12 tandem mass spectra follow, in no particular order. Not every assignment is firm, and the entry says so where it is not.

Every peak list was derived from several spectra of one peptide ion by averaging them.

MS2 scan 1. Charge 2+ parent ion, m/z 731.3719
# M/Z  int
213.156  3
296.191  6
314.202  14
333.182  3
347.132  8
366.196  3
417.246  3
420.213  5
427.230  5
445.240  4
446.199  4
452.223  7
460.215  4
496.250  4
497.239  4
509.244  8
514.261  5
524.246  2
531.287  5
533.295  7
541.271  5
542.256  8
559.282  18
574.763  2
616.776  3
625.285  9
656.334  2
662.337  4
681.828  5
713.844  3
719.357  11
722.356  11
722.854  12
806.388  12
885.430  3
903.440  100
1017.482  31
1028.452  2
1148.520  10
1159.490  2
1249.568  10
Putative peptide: VLTMNPSGELSSAR, probability 99%
Chemical formula: C60H104N18O22S; Calculated mass: 1460.7293 Da; Bond coverage: 11 of 13; Order not fixed by the main ion series: S12-R14
Ions assigned:
| m/z | ion |
|---|---|
| 213.156 | b2 |
| 296.191 | b3-H2O |
| 314.202 | b3 |
| 333.182 | y3 |
| 347.132 | internal-TMN |
| 417.246 | a4 |
| 420.213 | y4 |
| 427.230 | b4-H2O |
| 445.240 | b4 |
| 452.223 | y9^2+ |
| 460.215 | internal-LTMN |
| 509.244 | y10^2+ |
| 531.287 | a5 |
| 533.295 | y5 |
| 541.271 | b5-H2O |
| 542.256 | b5-NH3 |
| 559.282 | b5 |
| 574.763 | y11^2+ |
| 616.776 | y12-NH3^2+ |
| 625.285 | y12^2+ |
| 656.334 | b6 |
| 662.337 | y6 |
| 681.828 | y13^2+ |
| 719.357 | y7 |
| 722.356 | prec-H2O^2+ |
| 722.854 | prec-NH3^2+ |
| 806.388 | y8 |
| 885.430 | y9-H2O |
| 903.440 | y9 |
| 1017.482 | y10 |
| 1148.520 | y11 |
| 1249.568 | y12 |

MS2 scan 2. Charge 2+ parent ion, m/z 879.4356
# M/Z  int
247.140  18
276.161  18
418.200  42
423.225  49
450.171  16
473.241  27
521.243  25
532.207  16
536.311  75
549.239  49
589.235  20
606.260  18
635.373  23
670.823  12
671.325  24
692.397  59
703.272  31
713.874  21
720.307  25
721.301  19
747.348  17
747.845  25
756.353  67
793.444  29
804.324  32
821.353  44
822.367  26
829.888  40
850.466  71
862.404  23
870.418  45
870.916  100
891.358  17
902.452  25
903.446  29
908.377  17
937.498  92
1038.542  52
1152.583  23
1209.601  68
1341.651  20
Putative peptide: VFGNMGNTSGTGVLFTR, probability 99%
Chemical formula: C76H120N22O24S; Calculated mass: 1756.8567 Da; Bond coverage: 14 of 16; Order not fixed by the main ion series: G3-N4, T16-R17
Ions assigned:
| m/z | ion |
|---|---|
| 247.140 | b2 |
| 276.161 | y2 |
| 418.200 | b4 |
| 423.225 | y3 |
| 450.171 | internal-FGNM |
| 521.243 | a5 |
| 532.207 | b5-NH3 |
| 536.311 | y4 |
| 549.239 | b5 |
| 589.235 | b6-NH3 |
| 606.260 | b6 |
| 635.373 | y5 |
| 670.823 | y13^2+ |
| 692.397 | y6 |
| 703.272 | b7-NH3 |
| 720.307 | b7 |
| 721.301 | b7 iso1 |
| 747.348 | y15-H2O^2+ |
| 747.845 | y15-NH3^2+ |
| 756.353 | y15^2+ |
| 793.444 | y7 |
| 804.324 | b8-NH3 |
| 821.353 | b8 |
| 822.367 | b8 iso1 |
| 829.888 | y16^2+ |
| 850.466 | y8 |
| 870.418 | prec-H2O^2+ |
| 870.916 | prec-NH3^2+ |
| 891.358 | b9-NH3 |
| 908.377 | b9 |
| 937.498 | y9 |
| 1038.542 | y10 |
| 1152.583 | y11 |
| 1209.601 | y12 |

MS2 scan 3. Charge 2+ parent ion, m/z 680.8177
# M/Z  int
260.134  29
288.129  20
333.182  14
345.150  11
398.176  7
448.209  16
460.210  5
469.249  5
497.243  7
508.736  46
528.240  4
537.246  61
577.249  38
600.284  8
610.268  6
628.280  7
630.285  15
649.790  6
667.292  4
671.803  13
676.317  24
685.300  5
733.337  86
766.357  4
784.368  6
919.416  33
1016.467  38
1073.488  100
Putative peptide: TWGPWGVEN(deam)GTR, probability 99%
Chemical formula: C61H85N17O19; Calculated mass: 1359.6208 Da; Bond coverage: 9 of 11; Order not fixed by the main ion series: G10-R12
Ions assigned:
| m/z | ion |
|---|---|
| 260.134 | a2 |
| 288.129 | b2 |
| 333.182 | y3 |
| 345.150 | b3 |
| 398.176 | internal-GPWG |
| 448.209 | y4 |
| 460.210 | y8^2+ |
| 508.736 | y9^2+ |
| 528.240 | y10-H2O^2+ |
| 537.246 | y10^2+ |
| 577.249 | y5 |
| 600.284 | a5 |
| 610.268 | b5-H2O |
| 628.280 | b5 |
| 630.285 | y11^2+ |
| 667.292 | b6-H2O |
| 671.803 | prec-H2O^2+ |
| 676.317 | y6 |
| 685.300 | b6 |
| 733.337 | y7 |
| 766.357 | b7-H2O |
| 784.368 | b7 |
| 919.416 | y8 |
| 1016.467 | y9 |
| 1073.488 | y10 |

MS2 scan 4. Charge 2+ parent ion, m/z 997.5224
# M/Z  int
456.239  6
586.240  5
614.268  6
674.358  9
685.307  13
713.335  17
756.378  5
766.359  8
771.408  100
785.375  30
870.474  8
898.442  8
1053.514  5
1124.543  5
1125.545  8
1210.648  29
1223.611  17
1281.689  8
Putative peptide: VVAGEEGAAPTAAVPPGTLMR, probability 90%
Chemical formula: C86H144N24O28S; Calculated mass: 1993.0303 Da; Bond coverage: 8 of 20; Order not fixed by the main ion series: A3-E5, E6-A8, P10-A12, P16-R21
Ions assigned:
| m/z | ion |
|---|---|
| 456.239 | b5 |
| 674.358 | y6 |
| 713.335 | b8 |
| 766.359 | b9-H2O |
| 771.408 | y7 |
| 870.474 | y8 |
| 898.442 | y19^2+ |
| 1053.514 | b12 |
| 1124.543 | b13 |
| 1210.648 | y12 |
| 1223.611 | b14 |
| 1281.689 | y13 |

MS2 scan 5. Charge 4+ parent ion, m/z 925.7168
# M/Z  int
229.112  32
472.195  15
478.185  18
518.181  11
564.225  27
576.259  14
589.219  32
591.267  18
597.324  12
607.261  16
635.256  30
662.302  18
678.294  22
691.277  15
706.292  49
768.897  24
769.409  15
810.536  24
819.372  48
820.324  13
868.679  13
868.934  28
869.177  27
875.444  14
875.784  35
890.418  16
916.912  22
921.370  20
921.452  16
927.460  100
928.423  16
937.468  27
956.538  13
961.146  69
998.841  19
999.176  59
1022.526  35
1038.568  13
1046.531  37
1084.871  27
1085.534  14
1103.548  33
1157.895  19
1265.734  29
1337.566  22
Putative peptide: VEYGDAAIAADPAGAHVISHAFPHTYGQPIAHFLR, probability 90%
Chemical formula: C170H247N47O47; Calculated mass: 3698.8382 Da; Bond coverage: 11 of 34; Order not fixed by the main ion series: V1-E2, G4-D5, A10-D11, P12-V17, I18-F22, P23-Y26, G27-R35
Ions assigned:
| m/z | ion |
|---|---|
| 229.112 | b2 |
| 564.225 | b5 |
| 607.261 | a6 |
| 635.256 | b6 |
| 678.294 | a7 |
| 706.292 | b7 |
| 768.897 | y13^2+ |
| 769.409 | y13^2+ iso1 |
| 819.372 | b8 |
| 868.679 | y33^4+ |
| 868.934 | y15-H2O^2+ |
| 875.444 | y24^3+ |
| 875.784 | y24^3+ iso1 |
| 890.418 | b9 |
| 921.452 | prec-NH3^4+ |
| 937.468 | y26^3+ |
| 961.146 | y27^3+ |
| 998.841 | y28^3+ |
| 999.176 | y28^3+ iso1 |
| 1022.526 | y29^3+ |
| 1038.568 | y9 |
| 1046.531 | y18^2+ |
| 1103.548 | y32^3+ |
| 1157.895 | y33^3+ |

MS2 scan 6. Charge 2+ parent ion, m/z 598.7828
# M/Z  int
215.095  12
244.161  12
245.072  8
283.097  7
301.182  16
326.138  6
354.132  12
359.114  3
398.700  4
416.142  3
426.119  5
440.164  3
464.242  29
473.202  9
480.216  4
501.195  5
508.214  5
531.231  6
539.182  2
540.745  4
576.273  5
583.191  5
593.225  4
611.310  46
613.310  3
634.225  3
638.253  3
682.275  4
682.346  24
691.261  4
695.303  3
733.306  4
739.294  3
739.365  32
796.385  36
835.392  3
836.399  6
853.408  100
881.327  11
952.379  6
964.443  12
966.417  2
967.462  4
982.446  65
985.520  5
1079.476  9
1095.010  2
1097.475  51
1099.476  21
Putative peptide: VDEGGGAFYGPK, probability 99%
Chemical formula: C54H77N13O18; Calculated mass: 1195.5510 Da; Bond coverage: 10 of 11; Order not fixed by the main ion series: P11-K12
Ions assigned:
| m/z | ion |
|---|---|
| 215.095 | b2 |
| 244.161 | y2 |
| 245.072 | internal-DE |
| 301.182 | y3 |
| 359.114 | internal-DEGG |
| 398.700 | y8^2+ |
| 440.164 | b5-H2O |
| 464.242 | y4 |
| 611.310 | y5 |
| 682.346 | y6 |
| 733.306 | b8 |
| 739.365 | y7 |
| 796.385 | y8 |
| 853.408 | y9 |
| 964.443 | y10-H2O |
| 982.446 | y10 |
| 1079.476 | y11-H2O |
| 1097.475 | y11 |

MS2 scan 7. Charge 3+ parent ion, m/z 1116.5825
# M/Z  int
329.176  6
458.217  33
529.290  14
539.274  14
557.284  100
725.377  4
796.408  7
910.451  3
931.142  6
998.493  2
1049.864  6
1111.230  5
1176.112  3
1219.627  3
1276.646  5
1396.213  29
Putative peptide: TVQEVPAANSPGAASEAAVDKPVISVNIEQEVK, probability 60%
Ions assigned:
| m/z | ion |
|---|---|
| 329.176 | b3 |
| 458.217 | b4 |
| 529.290 | a5 |
| 539.274 | b5-H2O |
| 557.284 | b5 |
| 725.377 | b7 |
| 796.408 | b8 |
| 910.451 | b9 |
| 1049.864 | y31^3+ |
| 1176.112 | y23^2+ |
| 1219.627 | y24^2+ |
| 1276.646 | y25^2+ |
| 1396.213 | y28^2+ |

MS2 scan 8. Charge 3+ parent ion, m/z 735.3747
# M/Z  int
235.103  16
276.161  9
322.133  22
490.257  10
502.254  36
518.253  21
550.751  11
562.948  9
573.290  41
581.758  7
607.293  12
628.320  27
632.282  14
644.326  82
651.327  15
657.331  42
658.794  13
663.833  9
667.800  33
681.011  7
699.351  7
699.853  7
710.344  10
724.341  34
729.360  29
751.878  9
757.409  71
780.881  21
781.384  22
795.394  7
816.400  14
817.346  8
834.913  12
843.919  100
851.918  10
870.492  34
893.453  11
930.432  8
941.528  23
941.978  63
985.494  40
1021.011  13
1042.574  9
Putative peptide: YASPVPSHADHTAILAAPETR, probability 99%
Chemical formula: C97H150N28O31; Calculated mass: 2203.1022 Da; Bond coverage: 15 of 20; Order not fixed by the main ion series: H8-H11, P18-E19, T20-R21
Ions assigned:
| m/z | ion |
|---|---|
| 235.103 | b2 |
| 276.161 | y2 |
| 322.133 | b3 |
| 490.257 | a5 |
| 502.254 | y4 |
| 518.253 | b5 |
| 573.290 | y5 |
| 581.758 | b11^2+ |
| 628.320 | y18^3+ |
| 632.282 | b12^2+ |
| 644.326 | y6 |
| 657.331 | y19^3+ |
| 658.794 | b13-H2O^2+ |
| 667.800 | b13^2+ |
| 681.011 | y20^3+ |
| 724.341 | b14^2+ |
| 729.360 | prec-H2O^3+ |
| 751.878 | y14^2+ |
| 757.409 | y7 |
| 780.881 | b15^2+ |
| 781.384 | b15^2+ iso1 |
| 795.394 | y15^2+ |
| 816.400 | b16^2+ |
| 834.913 | y16-H2O^2+ |
| 843.919 | y16^2+ |
| 851.918 | b17^2+ |
| 870.492 | y8 |
| 893.453 | y17^2+ |
| 941.528 | y9 |
| 941.978 | y18^2+ |
| 985.494 | y19^2+ |
| 1021.011 | y20^2+ |
| 1042.574 | y10 |

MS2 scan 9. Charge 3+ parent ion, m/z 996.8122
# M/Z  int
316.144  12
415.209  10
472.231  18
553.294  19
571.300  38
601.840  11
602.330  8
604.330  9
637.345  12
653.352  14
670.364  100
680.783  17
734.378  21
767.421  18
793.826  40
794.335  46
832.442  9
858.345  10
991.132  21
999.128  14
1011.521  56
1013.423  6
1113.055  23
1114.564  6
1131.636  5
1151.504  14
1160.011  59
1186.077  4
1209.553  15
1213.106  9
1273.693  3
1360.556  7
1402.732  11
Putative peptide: VDTVGVVPPPAVAAEPEPSYAVHAADNN(deam)NS, probability 30% / VDTVGVVPPPAVAAEPEPSYAVHAADN(deam)NNS, probability 30% / VDTVGVVPPPAVAAEPEPSYAVHAADNNN(deam)S, probability 30%
Ions assigned (best match):
| m/z | ion |
|---|---|
| 316.144 | b3 |
| 415.209 | b4 |
| 472.231 | b5 |
| 553.294 | b6-H2O |
| 571.300 | b6 |
| 670.364 | b7 |
| 680.783 | y13^2+ |
| 767.421 | b8 |
| 793.826 | y15^2+ |
| 794.335 | y15^2+ iso1 |
| 858.345 | y16^2+ |
| 991.132 | prec-NH3^3+ |
| 1013.423 | y10 |
| 1131.636 | b12 |
| 1151.504 | y23-NH3^2+ |
| 1160.011 | y23^2+ |
| 1209.553 | y24^2+ |
| 1213.106 | b25^2+ |
| 1273.693 | b14 |
| 1360.556 | y13 |
| 1402.732 | b15 |

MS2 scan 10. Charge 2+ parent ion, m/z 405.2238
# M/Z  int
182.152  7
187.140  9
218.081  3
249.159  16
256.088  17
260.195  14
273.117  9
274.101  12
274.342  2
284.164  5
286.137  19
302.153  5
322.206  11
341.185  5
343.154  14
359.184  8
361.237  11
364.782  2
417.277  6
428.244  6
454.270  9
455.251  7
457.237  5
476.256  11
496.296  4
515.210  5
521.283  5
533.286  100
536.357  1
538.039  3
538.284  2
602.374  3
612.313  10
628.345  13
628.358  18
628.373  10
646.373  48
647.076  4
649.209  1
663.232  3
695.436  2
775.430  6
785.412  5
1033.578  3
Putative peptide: YLGDTLK, probability 99%
Chemical formula: C37H60N8O12; Calculated mass: 808.4331 Da; Bond coverage: 5 of 6; Order not fixed by the main ion series: L6-K7
Ions assigned:
| m/z | ion |
|---|---|
| 249.159 | a2 |
| 256.088 | internal-GDT-H2O |
| 260.195 | y2 |
| 274.101 | internal-GDT |
| 286.137 | internal-LGD |
| 361.237 | y3 |
| 476.256 | y4 |
| 533.286 | y5 |
| 628.373 | y6-H2O |
| 646.373 | y6 |

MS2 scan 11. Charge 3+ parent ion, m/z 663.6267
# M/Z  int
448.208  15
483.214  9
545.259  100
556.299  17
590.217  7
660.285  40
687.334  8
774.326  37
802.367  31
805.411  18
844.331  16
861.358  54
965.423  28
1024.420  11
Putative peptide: VLSQQMDYYSNDPSADR, probability 99%
Chemical formula: C83H125N23O32S; Calculated mass: 1987.8582 Da; Bond coverage: 9 of 16; Order not fixed by the main ion series: V1-Q5, S14-R17
Ions assigned:
| m/z | ion |
|---|---|
| 448.208 | y4 |
| 545.259 | y5 |
| 556.299 | b5 |
| 660.285 | y6 |
| 687.334 | b6 |
| 774.326 | y7 |
| 802.367 | b7 |
| 844.331 | y8-NH3 |
| 861.358 | y8 |
| 965.423 | b8 |
| 1024.420 | y9 |

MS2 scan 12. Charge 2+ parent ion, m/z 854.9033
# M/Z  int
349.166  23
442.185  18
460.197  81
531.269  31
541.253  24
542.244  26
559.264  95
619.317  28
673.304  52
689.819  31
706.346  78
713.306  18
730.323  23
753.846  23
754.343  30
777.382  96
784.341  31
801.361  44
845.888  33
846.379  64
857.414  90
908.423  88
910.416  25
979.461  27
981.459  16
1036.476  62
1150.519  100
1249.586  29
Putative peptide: TTEQVNGAMASC(cam)QALK, probability 99%
Chemical formula: C68H117N21O26S2; Calculated mass: 1707.7920 Da; Bond coverage: 9 of 15; Order not fixed by the main ion series: E3-Q4, C12-K16
Ions assigned:
| m/z | ion |
|---|---|
| 442.185 | b4-H2O |
| 460.197 | b4 |
| 531.269 | a5 |
| 541.253 | b5-H2O |
| 542.244 | b5-NH3 |
| 559.264 | b5 |
| 619.317 | y5 |
| 673.304 | b6 |
| 706.346 | y6 |
| 713.306 | b7-NH3 |
| 730.323 | b7 |
| 753.846 | y14^2+ |
| 754.343 | y14^2+ iso1 |
| 777.382 | y7 |
| 784.341 | b8-NH3 |
| 801.361 | b8 |
| 845.888 | prec-H2O^2+ |
| 846.379 | prec-NH3^2+ |
| 908.423 | y8 |
| 979.461 | y9 |
| 1036.476 | y10 |
| 1150.519 | y11 |
| 1249.586 | y12 |

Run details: Derived from Zea mays. The fragments were produced by CID.